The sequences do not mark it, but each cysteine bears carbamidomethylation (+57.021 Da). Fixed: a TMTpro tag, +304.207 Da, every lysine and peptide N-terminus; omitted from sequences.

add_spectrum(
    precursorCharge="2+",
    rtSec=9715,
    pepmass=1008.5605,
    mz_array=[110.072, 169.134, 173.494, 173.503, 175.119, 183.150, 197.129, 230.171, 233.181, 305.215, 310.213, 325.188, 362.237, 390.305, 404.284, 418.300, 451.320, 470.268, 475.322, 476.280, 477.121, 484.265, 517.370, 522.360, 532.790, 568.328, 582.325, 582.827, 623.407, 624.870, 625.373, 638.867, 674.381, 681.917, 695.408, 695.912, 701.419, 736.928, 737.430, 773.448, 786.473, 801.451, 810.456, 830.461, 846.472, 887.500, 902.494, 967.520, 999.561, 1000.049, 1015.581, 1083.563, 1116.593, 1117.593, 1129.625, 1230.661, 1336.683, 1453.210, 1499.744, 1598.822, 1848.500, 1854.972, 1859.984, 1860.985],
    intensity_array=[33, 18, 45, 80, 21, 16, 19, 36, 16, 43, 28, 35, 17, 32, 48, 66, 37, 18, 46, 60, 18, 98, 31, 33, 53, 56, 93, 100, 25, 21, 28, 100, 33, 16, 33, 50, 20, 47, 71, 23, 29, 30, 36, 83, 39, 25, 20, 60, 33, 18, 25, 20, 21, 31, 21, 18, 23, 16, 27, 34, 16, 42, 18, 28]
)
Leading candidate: IVYQTGYPSSIVSAAR - high, 90%
Mods: only the fixed ones | Elemental formula: C85[13C]7H147N21[15N]2O27 | Calculated mass: 2015.1012 Da | Error: +2.6 ppm | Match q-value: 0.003 | From protein: Superkiller complex protein 3 (Skic3, F8VPK0) | Residues: 1507-1522 | Species: Mus musculus | Stretches of unproven order: Q4-Y7, P8-A15
Fragment assignments:
175.119,y1
305.215,intact tag
390.305,a1
418.300,b1
517.370,b2
887.500,y9
999.561,prec-H2O 2+
1000.049,prec-NH3 2+
1129.625,b7
1336.683,y13
1499.744,y14
1598.822,y15
Further peaks fit a co-eluting peptide: GNPTVEVDLYTAK/2 at m/z 1008.07, with y1 451.320, b2 476.280, y2 522.360, y3 623.407, b4 674.381, b5 773.448, y4 786.473, b6 902.494, b8 1116.593

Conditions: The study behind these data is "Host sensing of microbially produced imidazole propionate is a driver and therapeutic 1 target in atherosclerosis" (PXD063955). The origin of the sample is Mus musculus. The digest was prepared with trypsin. Instrument = Orbitrap Fusion; fragmentation = HCD.